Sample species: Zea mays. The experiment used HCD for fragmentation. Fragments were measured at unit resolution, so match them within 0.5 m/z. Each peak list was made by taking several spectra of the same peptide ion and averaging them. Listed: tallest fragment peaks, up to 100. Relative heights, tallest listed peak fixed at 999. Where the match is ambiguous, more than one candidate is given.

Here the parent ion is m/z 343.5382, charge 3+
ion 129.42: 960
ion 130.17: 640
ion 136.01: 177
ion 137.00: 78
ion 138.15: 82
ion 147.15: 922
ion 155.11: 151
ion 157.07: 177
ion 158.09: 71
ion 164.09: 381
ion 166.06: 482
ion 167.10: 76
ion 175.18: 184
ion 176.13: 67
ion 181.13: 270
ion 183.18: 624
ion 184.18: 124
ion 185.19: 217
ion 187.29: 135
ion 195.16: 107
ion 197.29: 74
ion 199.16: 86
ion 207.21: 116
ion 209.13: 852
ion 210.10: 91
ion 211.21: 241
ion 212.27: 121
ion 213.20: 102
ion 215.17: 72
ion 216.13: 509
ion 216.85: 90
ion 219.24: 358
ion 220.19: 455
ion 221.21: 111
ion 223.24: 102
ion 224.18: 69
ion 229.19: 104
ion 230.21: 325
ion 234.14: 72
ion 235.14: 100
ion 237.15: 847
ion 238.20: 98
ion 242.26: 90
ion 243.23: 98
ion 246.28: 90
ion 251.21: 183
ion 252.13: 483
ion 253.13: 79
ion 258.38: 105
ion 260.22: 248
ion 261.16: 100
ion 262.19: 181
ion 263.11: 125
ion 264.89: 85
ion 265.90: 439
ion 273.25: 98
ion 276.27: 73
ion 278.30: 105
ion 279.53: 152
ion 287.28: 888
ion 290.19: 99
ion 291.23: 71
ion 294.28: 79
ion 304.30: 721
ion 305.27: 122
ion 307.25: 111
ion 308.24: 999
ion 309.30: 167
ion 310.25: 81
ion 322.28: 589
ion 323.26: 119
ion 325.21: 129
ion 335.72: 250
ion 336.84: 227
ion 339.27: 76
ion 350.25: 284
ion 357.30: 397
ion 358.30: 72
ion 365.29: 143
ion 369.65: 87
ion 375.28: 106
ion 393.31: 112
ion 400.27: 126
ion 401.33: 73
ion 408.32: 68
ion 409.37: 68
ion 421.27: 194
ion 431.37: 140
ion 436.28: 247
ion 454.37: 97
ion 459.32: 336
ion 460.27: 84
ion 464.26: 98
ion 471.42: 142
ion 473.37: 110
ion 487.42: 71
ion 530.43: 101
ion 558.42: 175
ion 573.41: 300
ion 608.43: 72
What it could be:
- VHALHNPLK 99%
Modified residues: none | Formula: C47H77N15O11 | Calculated monoisotopic mass: 1027.5927 Da | Share of listed intensity explained: 24% | Order not fixed by the main ion series: V1-H2
Interpreted peaks: {"147.15": "y1", "209.13": "a2", "211.21": "b4^2", "237.15": "b2", "242.26": "y2-H2O", "243.23": "y2-NH3", "260.22": "y2", "290.19": "b3-H2O", "308.24": "b3", "339.27": "y3-H2O", "357.30": "y3", "358.30": "y3 iso1", "421.27": "b4", "558.42": "b5", "608.43": "y5"}